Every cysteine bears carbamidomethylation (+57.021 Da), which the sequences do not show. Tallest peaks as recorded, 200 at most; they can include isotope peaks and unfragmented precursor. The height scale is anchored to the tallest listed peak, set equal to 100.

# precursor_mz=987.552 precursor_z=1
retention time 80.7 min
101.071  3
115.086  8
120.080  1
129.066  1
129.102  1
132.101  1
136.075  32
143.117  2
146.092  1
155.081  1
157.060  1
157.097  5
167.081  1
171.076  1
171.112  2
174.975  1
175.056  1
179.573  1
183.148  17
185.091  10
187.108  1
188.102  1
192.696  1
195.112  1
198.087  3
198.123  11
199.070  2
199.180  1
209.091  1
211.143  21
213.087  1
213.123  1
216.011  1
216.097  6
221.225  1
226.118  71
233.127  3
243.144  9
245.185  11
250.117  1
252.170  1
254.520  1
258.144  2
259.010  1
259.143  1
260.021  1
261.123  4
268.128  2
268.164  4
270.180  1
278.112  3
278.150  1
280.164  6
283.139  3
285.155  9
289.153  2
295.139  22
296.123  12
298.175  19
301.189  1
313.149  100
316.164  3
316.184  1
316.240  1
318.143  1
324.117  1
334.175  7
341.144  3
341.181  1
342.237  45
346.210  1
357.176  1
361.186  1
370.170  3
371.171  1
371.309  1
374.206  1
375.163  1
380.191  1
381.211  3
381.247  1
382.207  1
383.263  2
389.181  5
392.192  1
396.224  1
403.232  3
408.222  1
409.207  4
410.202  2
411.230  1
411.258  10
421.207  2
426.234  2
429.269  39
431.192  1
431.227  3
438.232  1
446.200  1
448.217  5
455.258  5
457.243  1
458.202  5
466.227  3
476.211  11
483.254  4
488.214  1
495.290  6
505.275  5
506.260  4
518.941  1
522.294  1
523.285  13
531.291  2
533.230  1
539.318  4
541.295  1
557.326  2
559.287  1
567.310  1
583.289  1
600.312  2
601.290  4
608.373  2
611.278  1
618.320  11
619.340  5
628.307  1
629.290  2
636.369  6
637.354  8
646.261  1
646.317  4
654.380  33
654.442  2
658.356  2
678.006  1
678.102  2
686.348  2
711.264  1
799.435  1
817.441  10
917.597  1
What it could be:
1) GLYPQSPLL (99%)
Mods: none; Molecular formula: C47H74N10O13; Calculated monoisotopic mass: 986.5437 Da; Matched intensity: 55%; Bond coverage: 7 of 8; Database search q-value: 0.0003; Residues the ladder does not order: G1-L2
Ion assignments: 132.101 -> y(1)+, 245.185 -> y(2)+, 342.237 -> y(3)+, 429.269 -> y(4)+, 557.326 -> y(5)+, 654.380 -> y(6)+, 817.441 -> y(7)+, 171.112 -> b(2)+, 334.175 -> b(3)+, 431.227 -> b(4)+, 559.287 -> b(5)+, 646.317 -> b(6)+, 411.258 -> y(4)-H2O+, 539.318 -> y(5)-H2O+, 636.369 -> y(6)-H2O+, 637.354 -> y(6)-NH3+, 799.435 -> y(7)-H2O+, 628.307 -> b(6)-H2O+, 629.290 -> b(6)-NH3+, 143.117 -> a(2)+, 403.232 -> a(4)+, 531.291 -> a(5)+, 618.320 -> a(6)+, 280.164 -> internal-SPL-H2O, 295.139 -> internal-PQS-H2O, 298.175 -> internal-SPL, 313.149 -> internal-PQS, 374.206 -> internal-LYP, 389.181 -> internal-YPQ, 410.202 -> internal-PQSP, 426.234 -> internal-QSPL, 476.211 -> internal-YPQS, 523.285 -> internal-PQSPL, 101.071 -> imm. Q, 136.075 -> imm. Y

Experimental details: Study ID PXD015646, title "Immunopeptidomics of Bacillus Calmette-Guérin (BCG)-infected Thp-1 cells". Conditions of this sample: organism: Homo sapiens infected with Mycobacterium bovis BCG; strain: THP-1; material: macrophage-like cells (PMA-differentiated); treatment: infection with BCG-GFP; extract: HLA class I-bound peptides (W6/32 immunoprecipitation); fraction: pooled odd HPLC fractions. Sample preparation did not include digestion with a protease. Acquired on Orbitrap Fusion Lumos.